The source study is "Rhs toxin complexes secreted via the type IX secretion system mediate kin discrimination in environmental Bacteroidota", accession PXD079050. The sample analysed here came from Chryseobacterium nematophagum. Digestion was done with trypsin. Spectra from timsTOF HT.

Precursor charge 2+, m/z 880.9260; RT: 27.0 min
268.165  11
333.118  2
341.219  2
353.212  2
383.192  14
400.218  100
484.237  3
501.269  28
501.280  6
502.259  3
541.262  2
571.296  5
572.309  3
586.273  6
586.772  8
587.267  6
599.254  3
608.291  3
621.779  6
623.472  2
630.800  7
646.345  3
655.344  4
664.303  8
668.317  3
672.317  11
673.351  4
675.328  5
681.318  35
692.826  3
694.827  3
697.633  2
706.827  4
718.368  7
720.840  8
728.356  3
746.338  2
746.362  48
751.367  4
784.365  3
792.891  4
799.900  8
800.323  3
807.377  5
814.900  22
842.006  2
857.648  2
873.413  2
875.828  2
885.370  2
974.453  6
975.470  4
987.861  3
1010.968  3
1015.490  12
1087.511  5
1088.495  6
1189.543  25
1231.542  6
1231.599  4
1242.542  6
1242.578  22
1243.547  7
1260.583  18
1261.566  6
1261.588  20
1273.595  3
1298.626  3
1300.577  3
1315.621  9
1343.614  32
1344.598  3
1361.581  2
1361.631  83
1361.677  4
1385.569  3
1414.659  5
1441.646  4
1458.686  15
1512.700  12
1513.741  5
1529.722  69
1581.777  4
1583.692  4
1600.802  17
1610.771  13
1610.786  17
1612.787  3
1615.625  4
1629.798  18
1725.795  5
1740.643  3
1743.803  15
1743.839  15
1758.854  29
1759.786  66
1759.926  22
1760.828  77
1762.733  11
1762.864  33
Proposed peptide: RGTVM(ox)NAPMNTATPAVN
Assignment confidence: very strong
Modifications: oxidation on M5; Theoretical neutral mass: 1759.8345 Da; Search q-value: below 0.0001; Protein: DUF4890 domain-containing protein (D1632_04340, A0A3M7LFU1); Position in protein: 135-151; Order not fixed by the main ion series: R1-N6, P8-M9
Explained peaks:
268.165,int. PAV
383.192,y4-NH3+
400.218,y4+
484.237,y5-NH3+
501.269,y5+
572.309,y6+
586.273,b11-H2O++
586.772,b11-NH3++
630.800,b12++
655.344,y7-H2O+
672.317,b13-H2O++
673.351,y7+
675.328,b6+
681.318,b13++
718.368,a7+
720.840,b14-H2O++
728.356,b7-H2O+
746.362,b7+
814.900,b16++
974.453,b9+
1015.490,y10+
1088.495,b10+
1189.543,b11+
1242.578,b12-H2O+
1243.547,b12-NH3+
1260.583,b12+
1261.588,b12+ M+1
1343.614,b13-H2O+
1344.598,b13-NH3+
1361.631,b13+
1441.646,b14-NH3+
1458.686,b14+
1512.700,b15-NH3+
1529.722,b15+
1610.771,b16-H2O+